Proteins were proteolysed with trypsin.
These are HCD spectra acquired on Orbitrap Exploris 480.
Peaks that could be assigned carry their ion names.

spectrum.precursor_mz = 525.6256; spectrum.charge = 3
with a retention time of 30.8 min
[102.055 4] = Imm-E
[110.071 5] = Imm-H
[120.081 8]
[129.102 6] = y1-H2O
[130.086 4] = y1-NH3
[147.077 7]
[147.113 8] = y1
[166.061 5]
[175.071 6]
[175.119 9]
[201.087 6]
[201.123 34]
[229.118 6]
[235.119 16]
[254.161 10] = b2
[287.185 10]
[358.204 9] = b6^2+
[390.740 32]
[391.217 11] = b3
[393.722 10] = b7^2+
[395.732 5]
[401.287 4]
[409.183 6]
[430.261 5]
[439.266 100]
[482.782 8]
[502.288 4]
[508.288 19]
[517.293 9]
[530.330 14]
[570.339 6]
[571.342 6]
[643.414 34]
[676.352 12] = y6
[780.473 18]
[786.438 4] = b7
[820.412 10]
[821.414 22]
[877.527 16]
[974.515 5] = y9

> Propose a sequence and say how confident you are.
RPHPLNALTADEIK
Chance of being right: 0.99

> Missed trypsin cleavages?
Zero missed sites.

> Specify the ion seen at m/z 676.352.
m/z 676.352 corresponds to y6, i.e. the last 6 residues (TADEIK), charge 1+.